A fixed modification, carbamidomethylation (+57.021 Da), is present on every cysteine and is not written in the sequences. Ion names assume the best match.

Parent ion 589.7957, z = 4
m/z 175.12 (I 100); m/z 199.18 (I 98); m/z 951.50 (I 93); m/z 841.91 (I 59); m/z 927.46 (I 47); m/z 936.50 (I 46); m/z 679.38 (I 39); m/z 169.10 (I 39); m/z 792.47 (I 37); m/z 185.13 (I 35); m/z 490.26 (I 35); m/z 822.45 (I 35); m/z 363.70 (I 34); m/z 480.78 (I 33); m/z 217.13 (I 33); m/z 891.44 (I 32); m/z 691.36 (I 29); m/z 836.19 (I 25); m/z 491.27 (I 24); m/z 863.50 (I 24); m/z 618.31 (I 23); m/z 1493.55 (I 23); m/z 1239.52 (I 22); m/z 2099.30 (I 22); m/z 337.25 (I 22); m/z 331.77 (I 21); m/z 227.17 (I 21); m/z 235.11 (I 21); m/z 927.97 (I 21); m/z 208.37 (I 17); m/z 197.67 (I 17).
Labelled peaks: 175.12 [y1], 841.91 [y14++], 490.26 [y4], 822.45 [y7-NH3], 363.70 [y6++], 891.44 [y15++], 691.36 [y12++], 618.31 [y16+++]
Proposed sequence: GDFAIAVWDGREEALHVVTDR, fairly high, 90%
Mods: none
Elemental formula: C104H158N30O33
Monoisotopic mass: 2355.1608 Da
Matched intensity: 31%
Backbone bonds with an ion: 7 of 20
Species: Nitrospira moscoviensis
Precursor neutral mass: 2355.154 Da

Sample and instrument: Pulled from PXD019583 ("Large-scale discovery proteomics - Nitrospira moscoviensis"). The biological material was derived from Nitrospira moscoviensis. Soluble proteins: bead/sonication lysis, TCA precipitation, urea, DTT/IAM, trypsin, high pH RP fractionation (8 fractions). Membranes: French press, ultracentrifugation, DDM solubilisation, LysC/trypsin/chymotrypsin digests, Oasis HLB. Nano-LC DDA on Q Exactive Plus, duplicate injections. Conditions of this sample: run type: fraction series; strain: M-1; genome: NZ_CP011801.1; material: cells; medium: NOB mineral salts medium with nitrite; setting: membrane bioreactor, steady state; extract: soluble protein fraction, high pH reversed-phase fractionated; fraction: high pH fraction 8. Digestion protease: trypsin.